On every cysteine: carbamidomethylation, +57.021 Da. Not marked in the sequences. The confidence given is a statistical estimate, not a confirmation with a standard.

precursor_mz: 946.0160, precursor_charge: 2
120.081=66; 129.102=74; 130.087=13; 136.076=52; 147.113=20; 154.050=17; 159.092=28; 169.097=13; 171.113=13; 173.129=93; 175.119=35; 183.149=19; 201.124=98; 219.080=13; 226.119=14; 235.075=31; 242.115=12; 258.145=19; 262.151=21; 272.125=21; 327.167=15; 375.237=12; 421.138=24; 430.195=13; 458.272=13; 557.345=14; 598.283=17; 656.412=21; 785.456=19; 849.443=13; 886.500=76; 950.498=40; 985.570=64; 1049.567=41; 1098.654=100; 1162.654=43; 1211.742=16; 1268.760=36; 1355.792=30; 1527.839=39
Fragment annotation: y1 +R (175.12), y2 +S (262.15), y3 +I (375.24), y7 (849.44), y8 +T (950.50), y9 +V (1049.57), y10 +L (1162.65), b2 +SL (201.12), y4-64 (458.27), y5-64 (557.35), y6-64 (656.41), y7-64 (785.46), y8-64 (886.50), y9-64 (985.57), y10-64 (1098.65), y11-64 (1211.74), y12-64 (1268.76), y13-64 (1355.79), y15-64 (1527.84), b7-18 (598.28), a2 (173.13), internal SGI (258.15), internal VGD (272.13)
Interpretation: SLVGDSGILVTEVVM[Oxidation]ISR (confidence 90%)
Chemical formula: C81H143N21O28S
Calculated monoisotopic mass: 1890.0132 Da
Precursor mass error: +2.2 ppm
Intensity explained: 67%

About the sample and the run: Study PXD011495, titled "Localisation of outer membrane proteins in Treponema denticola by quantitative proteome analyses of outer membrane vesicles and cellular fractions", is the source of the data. Sample source (organism): Treponema denticola ATCC 35405. Recorded for this sample: strain: ATCC 35405. Proteolysis: trypsin. Tandem mass spectra were obtained on Q Exactive by means of HCD fragmentation.